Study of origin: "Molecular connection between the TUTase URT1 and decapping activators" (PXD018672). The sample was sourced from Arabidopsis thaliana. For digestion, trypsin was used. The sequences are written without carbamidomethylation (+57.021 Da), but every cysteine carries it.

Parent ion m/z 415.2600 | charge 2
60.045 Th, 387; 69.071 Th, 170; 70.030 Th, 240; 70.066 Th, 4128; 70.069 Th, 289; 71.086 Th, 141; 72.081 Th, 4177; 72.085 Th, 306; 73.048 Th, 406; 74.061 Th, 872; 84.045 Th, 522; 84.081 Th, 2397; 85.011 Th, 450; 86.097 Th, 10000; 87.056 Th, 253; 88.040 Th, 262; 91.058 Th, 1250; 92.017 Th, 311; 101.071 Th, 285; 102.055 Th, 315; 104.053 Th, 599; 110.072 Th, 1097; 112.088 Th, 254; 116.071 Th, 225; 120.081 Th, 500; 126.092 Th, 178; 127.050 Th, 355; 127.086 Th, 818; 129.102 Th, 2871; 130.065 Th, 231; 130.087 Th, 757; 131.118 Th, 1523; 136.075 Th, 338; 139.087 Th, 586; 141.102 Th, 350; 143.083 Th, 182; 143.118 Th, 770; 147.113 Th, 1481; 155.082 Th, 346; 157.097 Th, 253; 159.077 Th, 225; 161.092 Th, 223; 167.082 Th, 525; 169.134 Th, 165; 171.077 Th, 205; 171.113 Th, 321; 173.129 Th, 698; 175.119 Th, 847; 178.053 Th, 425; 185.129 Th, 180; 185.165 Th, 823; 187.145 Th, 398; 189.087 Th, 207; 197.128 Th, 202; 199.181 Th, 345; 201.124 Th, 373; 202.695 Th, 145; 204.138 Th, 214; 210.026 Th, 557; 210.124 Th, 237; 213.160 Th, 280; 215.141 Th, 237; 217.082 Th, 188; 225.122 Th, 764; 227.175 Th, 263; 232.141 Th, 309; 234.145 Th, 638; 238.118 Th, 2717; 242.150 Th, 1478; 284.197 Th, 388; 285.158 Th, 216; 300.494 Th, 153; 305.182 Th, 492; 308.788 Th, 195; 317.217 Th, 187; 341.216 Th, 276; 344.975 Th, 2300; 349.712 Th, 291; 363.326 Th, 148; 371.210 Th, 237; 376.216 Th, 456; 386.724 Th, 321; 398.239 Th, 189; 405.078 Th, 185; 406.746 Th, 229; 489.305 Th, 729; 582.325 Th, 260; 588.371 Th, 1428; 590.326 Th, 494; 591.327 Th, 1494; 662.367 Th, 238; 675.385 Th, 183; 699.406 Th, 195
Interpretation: LQVLAASK, 0.99
Modifications: none; Elemental formula: C37H68N10O11; Mass error: -1.8 ppm; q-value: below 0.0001; Observed mass: 828.505 Da
Fragment ions:
| m/z | ion |
|---|---|
| 60.045 | Imm-S |
| 72.081 | Imm-V |
| 84.045 | Imm-Q-NH3 |
| 84.081 | Imm-K-NH3 |
| 86.097 | Imm-L/I |
| 101.071 | Imm-Q |
| 129.102 | y1-H2O |
| 130.087 | y1-NH3 |
| 147.113 | y1 |
| 225.122 | b2-NH3 |
| 234.145 | y2 |
| 242.150 | b2 |
| 284.197 | internal VLA |
| 305.182 | y3 |
| 341.216 | b3 |
| 349.712 | y7-H2O++ |
| 376.216 | y4 |
| 406.746 | precursor-NH3++ |
| 489.305 | y5 |
| 588.371 | y6 |
| 699.406 | y7-NH3 |